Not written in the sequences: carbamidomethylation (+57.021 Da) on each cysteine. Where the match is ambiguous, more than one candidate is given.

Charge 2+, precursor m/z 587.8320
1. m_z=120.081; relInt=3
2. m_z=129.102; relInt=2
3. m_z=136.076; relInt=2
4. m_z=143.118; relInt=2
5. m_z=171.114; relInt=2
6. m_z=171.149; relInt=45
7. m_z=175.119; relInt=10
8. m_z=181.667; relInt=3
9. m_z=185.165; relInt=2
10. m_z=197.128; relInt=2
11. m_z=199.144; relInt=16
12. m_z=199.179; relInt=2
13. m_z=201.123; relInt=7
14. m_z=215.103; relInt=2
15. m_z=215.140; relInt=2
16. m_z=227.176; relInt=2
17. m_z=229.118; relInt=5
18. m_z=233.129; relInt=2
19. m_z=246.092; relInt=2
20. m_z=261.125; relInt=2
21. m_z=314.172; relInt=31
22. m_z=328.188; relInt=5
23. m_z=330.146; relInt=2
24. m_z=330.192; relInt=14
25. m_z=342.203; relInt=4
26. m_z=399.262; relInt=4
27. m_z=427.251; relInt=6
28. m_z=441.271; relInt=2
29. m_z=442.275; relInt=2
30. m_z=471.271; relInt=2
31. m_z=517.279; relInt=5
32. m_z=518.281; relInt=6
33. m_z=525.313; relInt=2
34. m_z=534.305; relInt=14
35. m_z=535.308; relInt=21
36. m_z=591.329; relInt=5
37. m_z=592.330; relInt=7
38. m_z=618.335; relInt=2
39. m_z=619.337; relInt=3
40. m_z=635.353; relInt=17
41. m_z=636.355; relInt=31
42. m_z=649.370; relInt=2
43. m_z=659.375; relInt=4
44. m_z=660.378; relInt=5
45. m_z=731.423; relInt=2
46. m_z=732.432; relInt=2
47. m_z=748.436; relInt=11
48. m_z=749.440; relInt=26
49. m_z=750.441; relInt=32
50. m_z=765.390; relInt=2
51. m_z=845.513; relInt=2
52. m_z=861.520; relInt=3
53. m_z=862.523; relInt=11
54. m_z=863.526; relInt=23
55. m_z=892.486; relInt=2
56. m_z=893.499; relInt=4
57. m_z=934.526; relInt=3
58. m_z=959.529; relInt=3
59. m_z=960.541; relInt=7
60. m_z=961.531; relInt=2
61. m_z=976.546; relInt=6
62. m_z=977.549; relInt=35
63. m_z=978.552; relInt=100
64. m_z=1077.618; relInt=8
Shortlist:
- VPSAAVYSRPK | long shot
Observed mass: 1173.649 Da
Peak labels: 129.102 is y1-H2O, 136.076 is Imm-Y, 197.128 is b2, 525.313 is b6, 731.423 is y6-H2O, 749.440 is y6, 960.541 is y9-H2O, 978.552 is y9
Further peaks fit a co-eluting peptide: VVDLLTPYVR, 2+, precursor 587.85. Ions: 175.119 is y1, 199.144 is b2, 314.172 is b3, 534.305 is y4, 635.353 is y5, 748.436 is y6, 861.520 is y7, 976.546 is y8

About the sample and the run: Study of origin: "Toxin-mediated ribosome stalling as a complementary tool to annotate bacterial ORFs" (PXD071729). Biological source: Mycobacterium tuberculosis H37Rv. Proteins were digested with trypsin. Note that the instrument was Orbitrap Eclipse.